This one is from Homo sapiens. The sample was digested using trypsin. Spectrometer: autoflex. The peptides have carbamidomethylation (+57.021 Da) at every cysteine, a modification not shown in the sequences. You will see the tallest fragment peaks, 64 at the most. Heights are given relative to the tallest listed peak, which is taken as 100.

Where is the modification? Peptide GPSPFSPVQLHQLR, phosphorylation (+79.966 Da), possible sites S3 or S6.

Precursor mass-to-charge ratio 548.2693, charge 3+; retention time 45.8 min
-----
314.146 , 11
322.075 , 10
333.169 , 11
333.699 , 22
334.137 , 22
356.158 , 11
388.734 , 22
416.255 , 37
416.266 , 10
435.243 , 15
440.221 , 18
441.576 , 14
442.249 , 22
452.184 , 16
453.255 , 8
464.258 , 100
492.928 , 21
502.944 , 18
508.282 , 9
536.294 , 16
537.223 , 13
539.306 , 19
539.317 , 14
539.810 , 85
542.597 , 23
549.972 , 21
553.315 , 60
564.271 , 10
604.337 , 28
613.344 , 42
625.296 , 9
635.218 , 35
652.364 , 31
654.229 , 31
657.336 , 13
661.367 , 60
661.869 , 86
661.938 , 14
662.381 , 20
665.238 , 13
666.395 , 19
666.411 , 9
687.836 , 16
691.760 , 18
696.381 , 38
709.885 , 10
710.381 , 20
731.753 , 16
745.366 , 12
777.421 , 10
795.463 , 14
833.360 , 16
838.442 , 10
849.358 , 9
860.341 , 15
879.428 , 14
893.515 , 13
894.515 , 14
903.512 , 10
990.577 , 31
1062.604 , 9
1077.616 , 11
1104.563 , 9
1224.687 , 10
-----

The evidence from y9++ at 539.317, y11++ at 661.367 and y9+ at 1077.616 fits S3 and not S6. The peptide is GPS(ph)PFSPVQLHQLR, with the modification on S3.

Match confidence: high
Peak assignments: [(322.075, "b3+"), (416.266, "y3+"), (536.294, "y4-NH3+"), (539.317, "y9++"), (542.597, "precursor-NH3+++"), (553.315, "y4+"), (604.337, "y10-NH3++"), (635.218, "b6-H2O+"), (652.364, "y11-H2O++"), (661.367, "y11++"), (661.869, "y11++ isotope"), (666.411, "y5+"), (777.421, "y6-NH3+"), (849.358, "b8+"), (879.428, "b9-H3PO4+"), (893.515, "y7+"), (894.515, "y7+ isotope"), (990.577, "y8+"), (1077.616, "y9+"), (1224.687, "y10+")]